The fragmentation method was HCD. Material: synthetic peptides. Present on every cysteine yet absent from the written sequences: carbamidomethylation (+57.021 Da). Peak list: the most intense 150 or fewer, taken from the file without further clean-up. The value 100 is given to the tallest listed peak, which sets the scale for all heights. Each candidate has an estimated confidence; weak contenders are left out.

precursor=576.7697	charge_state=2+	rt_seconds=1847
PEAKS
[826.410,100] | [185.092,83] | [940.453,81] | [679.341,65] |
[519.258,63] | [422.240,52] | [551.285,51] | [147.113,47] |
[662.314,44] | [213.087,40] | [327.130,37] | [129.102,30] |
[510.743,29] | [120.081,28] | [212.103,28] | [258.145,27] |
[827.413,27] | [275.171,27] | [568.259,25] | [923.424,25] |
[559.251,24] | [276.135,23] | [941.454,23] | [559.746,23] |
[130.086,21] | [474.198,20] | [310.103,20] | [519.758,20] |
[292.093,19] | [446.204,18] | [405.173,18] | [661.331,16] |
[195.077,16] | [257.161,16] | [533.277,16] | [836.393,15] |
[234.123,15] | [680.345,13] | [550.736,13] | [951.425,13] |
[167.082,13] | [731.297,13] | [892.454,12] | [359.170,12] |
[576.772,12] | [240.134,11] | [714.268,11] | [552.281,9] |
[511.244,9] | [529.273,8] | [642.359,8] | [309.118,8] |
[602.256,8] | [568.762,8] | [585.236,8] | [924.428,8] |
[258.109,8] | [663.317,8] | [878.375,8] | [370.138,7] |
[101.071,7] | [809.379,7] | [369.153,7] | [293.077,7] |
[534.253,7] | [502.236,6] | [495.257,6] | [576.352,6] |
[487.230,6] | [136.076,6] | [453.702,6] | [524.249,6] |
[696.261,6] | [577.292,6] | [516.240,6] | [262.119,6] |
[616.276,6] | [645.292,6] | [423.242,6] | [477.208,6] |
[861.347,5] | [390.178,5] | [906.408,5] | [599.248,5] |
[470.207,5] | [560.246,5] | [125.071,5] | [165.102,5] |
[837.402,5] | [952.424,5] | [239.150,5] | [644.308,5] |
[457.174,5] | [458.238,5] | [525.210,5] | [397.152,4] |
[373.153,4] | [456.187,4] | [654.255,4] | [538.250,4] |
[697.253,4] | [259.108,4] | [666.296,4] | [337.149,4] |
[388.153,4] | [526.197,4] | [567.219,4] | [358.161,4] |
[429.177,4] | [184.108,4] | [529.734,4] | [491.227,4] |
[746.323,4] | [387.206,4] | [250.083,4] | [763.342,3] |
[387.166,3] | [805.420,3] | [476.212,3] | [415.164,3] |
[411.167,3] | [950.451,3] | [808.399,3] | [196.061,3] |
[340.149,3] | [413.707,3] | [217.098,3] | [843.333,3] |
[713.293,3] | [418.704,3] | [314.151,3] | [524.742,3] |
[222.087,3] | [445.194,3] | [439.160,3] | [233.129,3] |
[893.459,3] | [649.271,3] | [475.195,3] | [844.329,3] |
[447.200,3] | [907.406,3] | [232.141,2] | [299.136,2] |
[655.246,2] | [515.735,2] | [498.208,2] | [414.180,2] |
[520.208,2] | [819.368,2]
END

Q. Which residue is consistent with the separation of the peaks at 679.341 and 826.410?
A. With a residue mass of 147.068, phenylalanine (F) matches the gap of 147.069.

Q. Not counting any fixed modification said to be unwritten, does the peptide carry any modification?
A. No modification to report.

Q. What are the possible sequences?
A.
#1 DPNFQEFQK [99%]

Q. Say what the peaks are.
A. 101.071 Q immonium; 120.081 F immonium; 129.102 y1-H2O; 130.086 y1-NH3; 147.113 y1; 184.108 int PN-CO; 185.092 a2; 195.077 b2-H2O; 212.103 int PN; 213.087 b2; 234.123 int NF-CO; 257.161 y2-H2O; 258.109 int QE; 258.145 y2-NH3; 262.119 int NF; 275.171 y2; 276.135 int FQ; 299.136 a3; 309.118 b3-H2O; 310.103 b3-NH3; 327.130 b3; 359.170 int PNF; 390.178 int NFQ; 413.707 y6++; 422.240 y3; 423.242 y3 isotope; 446.204 a4; 456.187 b4-H2O; 457.174 b4-NH3; 474.198 b4; 487.230 int PNFQ; 510.743 y8-NH3++; 511.244 y8-NH3++ isotope; 519.258 y8++; 519.758 y8++ isotope; 533.277 y4-H2O; 534.253 y4-NH3; 551.285 y4; 568.259 prec-NH3++; 568.762 prec-NH3++ isotope; 576.772 prec++; 585.236 b5-NH3; 602.256 b5; 616.276 int PNFQE; 661.331 y5-H2O; 662.314 y5-NH3; 663.317 y5-NH3 isotope; 679.341 y5; 680.345 y5 isotope; 713.293 b6-H2O; 714.268 b6-NH3; 731.297 b6; 763.342 int PNFQEF; 808.399 y6-H2O; 809.379 y6-NH3; 826.410 y6; 827.413 y6 isotope; 861.347 b7-NH3; 878.375 b7; 923.424 y7-NH3; 924.428 y7-NH3 isotope; 940.453 y7; 941.454 y7 isotope

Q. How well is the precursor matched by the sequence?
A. The calculated m/z is 576.7696, so the error is +0.1 ppm.

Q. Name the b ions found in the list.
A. b2, b3, b4, b5, b6 and b7.

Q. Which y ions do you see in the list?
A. y1, y2, y3, y4, y5, y6, y7 and y8.